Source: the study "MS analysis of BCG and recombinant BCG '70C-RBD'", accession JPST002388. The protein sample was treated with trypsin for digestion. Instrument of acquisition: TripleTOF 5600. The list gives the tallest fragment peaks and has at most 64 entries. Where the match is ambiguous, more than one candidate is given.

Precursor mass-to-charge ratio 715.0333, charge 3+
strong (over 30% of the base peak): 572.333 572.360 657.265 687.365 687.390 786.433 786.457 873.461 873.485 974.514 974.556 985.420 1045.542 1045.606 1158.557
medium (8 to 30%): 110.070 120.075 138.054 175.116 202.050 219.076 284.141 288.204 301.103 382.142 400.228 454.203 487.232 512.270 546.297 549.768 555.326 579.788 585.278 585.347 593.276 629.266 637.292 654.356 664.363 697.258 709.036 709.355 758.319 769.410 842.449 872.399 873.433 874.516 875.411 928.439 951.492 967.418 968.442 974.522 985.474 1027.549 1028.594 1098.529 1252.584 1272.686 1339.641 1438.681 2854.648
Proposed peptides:
#1 AM(ox)YAGFTLGGLATSVDGQVLR [confident]
PTMs: oxidation on M2
Formula: C94H151N25O30S
Calculated mass: 2142.0779 Da
Precursor error: +0.1 ppm
Share of listed intensity explained: 47%
Measured neutral mass: 2142.078 Da
Order not shown by the fragments: A1-M2, A4-F6, G17-V19
Peak assignments: y1 = 175.12, b2 = 219.08, y2 = 288.20, b3 = 382.14, y5-NH3 = 555.33, y5 = 572.36, b6-CH4SO = 593.28, a6 = 629.27, b6 = 657.27, y6 = 687.39, prec-H2O+++ = 709.04, prec-NH3+++ = 709.36, b7 = 758.32, y7-NH3 = 769.41, y7 = 786.46, y8 = 873.49, b9 = 928.44, b10-H2O = 967.42, y9 = 974.52, b10 = 985.42, y10-H2O = 1027.55, y10 = 1045.54, b11 = 1098.53, b13-H2O = 1252.58, y13 = 1272.69, b14-H2O = 1339.64, b15-H2O = 1438.68